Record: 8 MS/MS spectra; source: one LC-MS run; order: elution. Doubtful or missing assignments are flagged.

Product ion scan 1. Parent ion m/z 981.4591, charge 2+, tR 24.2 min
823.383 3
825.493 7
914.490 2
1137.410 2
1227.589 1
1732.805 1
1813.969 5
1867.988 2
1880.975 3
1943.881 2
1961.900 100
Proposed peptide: TQSPC[Propionamide]FGDDDPAKKEPR
Probability correct: 90%
Peaks accounted for: 825.493: y7, 1227.589: y11, 823.383: y14 2+, 1732.805: y15, 1137.410: b10, 1961.900: p

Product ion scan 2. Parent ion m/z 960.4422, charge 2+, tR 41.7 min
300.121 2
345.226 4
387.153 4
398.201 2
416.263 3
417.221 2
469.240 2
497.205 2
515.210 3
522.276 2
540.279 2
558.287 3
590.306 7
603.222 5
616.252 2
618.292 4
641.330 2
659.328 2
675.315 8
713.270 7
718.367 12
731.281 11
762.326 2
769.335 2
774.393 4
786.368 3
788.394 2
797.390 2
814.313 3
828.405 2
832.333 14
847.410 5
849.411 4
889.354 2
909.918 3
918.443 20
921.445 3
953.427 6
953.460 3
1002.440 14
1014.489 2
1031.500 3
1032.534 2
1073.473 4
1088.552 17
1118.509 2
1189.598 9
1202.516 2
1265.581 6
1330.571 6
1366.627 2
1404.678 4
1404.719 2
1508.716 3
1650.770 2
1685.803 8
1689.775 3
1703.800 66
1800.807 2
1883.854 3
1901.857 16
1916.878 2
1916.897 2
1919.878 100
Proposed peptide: TDPSDSQTGLAEQC[Propionamide]AGIR
Probability correct: 99%
Peaks accounted for: 345.226: y3, 416.263: y4, 590.306: y5, 718.367: y6, 847.410: y7, 918.443: y8, 1088.552: y10, 1189.598: y11, 659.328: y12 2+, 1404.678: y13, 1703.800: y16, 909.918: y17 2+, 603.222: b6, 731.281: b7, 832.333: b8, 889.354: b9, 1002.440: b10, 1073.473: b11, 1202.516: b12, 1330.571: b13, 1014.489: y9-NH3, 1685.803: y16-H2O, 1800.807: y17-H2O, 713.270: b7-H2O, 814.313: b8-H2O, 1919.878: p, 300.121: int DPS, 387.153: int PSDS, 515.210: int PSDSQ, 616.252: int PSDSQT

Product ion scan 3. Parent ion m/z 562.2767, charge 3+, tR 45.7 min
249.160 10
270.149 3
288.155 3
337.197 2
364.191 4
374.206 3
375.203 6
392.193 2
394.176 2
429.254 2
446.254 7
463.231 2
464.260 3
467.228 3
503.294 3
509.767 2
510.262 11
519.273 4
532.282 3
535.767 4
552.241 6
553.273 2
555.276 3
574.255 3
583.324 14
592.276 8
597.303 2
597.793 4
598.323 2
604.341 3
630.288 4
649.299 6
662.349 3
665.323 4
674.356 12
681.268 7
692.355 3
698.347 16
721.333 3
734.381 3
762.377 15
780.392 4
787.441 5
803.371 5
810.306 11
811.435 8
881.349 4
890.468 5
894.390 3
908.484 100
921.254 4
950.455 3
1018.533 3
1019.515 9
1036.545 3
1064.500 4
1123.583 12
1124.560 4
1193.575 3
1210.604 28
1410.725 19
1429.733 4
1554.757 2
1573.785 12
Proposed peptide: QVVHLNLAEDC[Propionamide]MNK
Probability correct: 90%
Peaks accounted for: 392.193: y3, 681.268: y5, 810.306: y6, 881.349: y7, 464.260: b4, 446.254: b4-H2O, 674.356: b6-NH3, 337.197: b6-H2O 2+, 787.441: b7-NH3, 429.254: b8-H2O 2+

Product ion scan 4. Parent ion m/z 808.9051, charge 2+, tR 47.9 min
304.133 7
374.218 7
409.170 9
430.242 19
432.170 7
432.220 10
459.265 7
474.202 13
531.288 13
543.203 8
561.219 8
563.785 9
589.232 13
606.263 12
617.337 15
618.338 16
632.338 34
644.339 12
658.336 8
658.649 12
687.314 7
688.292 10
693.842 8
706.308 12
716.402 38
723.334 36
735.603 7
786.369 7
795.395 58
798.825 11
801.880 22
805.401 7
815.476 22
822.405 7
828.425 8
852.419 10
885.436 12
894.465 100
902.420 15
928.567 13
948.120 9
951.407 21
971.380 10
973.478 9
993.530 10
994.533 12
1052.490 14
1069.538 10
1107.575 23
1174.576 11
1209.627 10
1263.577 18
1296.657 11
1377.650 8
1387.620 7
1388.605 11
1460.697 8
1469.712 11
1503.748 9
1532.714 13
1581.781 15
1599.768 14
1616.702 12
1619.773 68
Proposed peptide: SSFSTNVVYTTPGTR
Probability correct: 99%
Peaks accounted for: 430.242: y4, 531.288: y5, 632.338: y6, 795.395: y7, 894.465: y8, 993.530: y9, 1107.575: y10, 409.170: b4, 723.334: b7, 822.405: b8, 304.133: b3-H2O, 606.263: b6-H2O, 706.308: b7-NH3, 994.533: y9 isotope

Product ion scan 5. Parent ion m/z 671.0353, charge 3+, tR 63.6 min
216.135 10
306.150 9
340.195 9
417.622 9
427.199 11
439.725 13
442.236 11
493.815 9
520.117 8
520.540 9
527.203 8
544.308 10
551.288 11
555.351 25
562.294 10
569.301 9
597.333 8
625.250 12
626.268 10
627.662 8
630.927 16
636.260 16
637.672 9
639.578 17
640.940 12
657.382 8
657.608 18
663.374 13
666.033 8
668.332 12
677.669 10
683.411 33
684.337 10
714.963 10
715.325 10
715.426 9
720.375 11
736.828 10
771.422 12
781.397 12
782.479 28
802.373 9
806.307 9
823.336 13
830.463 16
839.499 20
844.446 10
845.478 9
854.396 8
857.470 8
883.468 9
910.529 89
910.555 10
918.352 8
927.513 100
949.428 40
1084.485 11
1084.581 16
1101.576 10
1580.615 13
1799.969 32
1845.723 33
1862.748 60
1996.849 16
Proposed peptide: KIEALQVGAC[Propionamide]PDQDVLLK
Probability correct: 90%
Peaks accounted for: 715.426: y6, 830.463: y7, 927.513: y8, 1101.576: y9, 551.288: y9 2+, 555.351: b5, 683.411: b6, 782.479: b7, 839.499: b8, 910.529: b9, 1084.581: b10, 720.375: y13-NH3 2+

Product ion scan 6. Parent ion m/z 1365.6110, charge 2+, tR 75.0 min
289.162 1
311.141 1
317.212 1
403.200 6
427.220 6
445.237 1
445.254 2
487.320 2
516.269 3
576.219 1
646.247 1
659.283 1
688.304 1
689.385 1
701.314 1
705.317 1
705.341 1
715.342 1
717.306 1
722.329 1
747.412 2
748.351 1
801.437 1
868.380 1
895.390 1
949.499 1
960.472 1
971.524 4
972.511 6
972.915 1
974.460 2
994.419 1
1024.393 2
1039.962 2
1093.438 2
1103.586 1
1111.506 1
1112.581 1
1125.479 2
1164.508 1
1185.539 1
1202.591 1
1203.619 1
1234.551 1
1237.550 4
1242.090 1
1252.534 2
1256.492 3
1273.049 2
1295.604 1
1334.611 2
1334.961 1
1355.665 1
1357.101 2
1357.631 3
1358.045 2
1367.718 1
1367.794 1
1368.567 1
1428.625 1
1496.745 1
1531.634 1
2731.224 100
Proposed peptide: MTEEPLM[Oxidation]C[Propionamide]AYC[Propionamide]VTEPGAGSDVAGIK
Probability correct: 50%
Alternatives: M[Oxidation]TEEPLMC[Propionamide]AYC[Propionamide]VTEPGAGSDVAGIK 40%
Peaks accounted for (first sequence): 487.320: y5, 689.385: y7, 971.524: y11, 701.314: b6, 1093.438: b9, 1256.492: b10, 1111.506: y21-H2O 2+, 1357.101: p-NH3 2+

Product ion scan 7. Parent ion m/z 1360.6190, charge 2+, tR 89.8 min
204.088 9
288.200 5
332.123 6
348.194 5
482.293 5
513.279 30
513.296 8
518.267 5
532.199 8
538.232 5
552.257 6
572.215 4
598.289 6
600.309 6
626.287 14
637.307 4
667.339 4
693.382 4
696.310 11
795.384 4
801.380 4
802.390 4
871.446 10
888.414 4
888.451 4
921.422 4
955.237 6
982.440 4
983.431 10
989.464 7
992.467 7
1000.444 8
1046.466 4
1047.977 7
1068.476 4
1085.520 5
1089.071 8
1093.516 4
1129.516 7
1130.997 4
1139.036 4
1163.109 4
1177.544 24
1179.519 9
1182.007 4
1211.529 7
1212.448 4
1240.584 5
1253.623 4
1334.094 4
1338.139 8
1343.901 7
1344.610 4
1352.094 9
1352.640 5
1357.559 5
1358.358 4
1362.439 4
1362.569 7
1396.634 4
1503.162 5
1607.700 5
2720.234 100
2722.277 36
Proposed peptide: DSFIYSTWLEDSVSTTSGGSSPGPSR
Probability correct: 90%
Peaks accounted for: 513.279: y5, 600.309: y6, 801.380: y9, 888.414: y10, 989.464: y11, 1177.544: y13, 1607.700: y17, 1047.977: y21 2+, 1129.516: y22 2+, 626.287: b5, 1000.444: b8, 332.123: b3-H2O, 982.440: b8-H2O, 598.289: a5, 1352.094: p-NH3 2+, 2720.234: p, 348.194: int SFI, 538.232: int YSTW

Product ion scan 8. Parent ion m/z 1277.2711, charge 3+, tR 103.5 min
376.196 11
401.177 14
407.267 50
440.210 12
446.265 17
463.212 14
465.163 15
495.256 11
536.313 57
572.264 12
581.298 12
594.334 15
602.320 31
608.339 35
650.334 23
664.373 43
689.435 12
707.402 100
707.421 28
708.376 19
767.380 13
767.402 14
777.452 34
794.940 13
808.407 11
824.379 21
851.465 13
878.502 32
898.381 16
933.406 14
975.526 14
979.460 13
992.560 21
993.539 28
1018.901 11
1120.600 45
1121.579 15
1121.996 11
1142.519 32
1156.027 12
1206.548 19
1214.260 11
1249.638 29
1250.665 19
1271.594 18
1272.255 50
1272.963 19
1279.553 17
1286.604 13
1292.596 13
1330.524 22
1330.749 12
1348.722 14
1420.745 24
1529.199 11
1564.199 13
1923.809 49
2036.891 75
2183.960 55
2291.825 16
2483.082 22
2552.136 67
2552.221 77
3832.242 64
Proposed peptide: ATPPQIVNGDQYC[Propionamide]GDYELFVEAVEQNTLQEFLK
Probability correct: 90%
Peaks accounted for: 407.267: y3, 536.313: y4, 664.373: y5, 777.452: y6, 878.502: y7, 992.560: y8, 1120.600: y9, 1249.638: y10, 1348.722: y11, 495.256: b5, 608.339: b6, 707.402: b7, 1121.579: b11, 975.526: y8-NH3, 1271.594: p-NH3 3+, 465.163: int GDYE

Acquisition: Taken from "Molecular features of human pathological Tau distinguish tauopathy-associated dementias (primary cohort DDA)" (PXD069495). The material is from Homo sapiens. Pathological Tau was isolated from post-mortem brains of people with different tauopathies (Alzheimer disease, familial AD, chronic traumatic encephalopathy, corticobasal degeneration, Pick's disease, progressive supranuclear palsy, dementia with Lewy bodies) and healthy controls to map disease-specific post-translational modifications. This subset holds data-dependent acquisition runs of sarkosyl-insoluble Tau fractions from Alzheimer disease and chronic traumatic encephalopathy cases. Proteins were subjected to digestion with trypsin. The spectra were recorded on timsTOF Pro.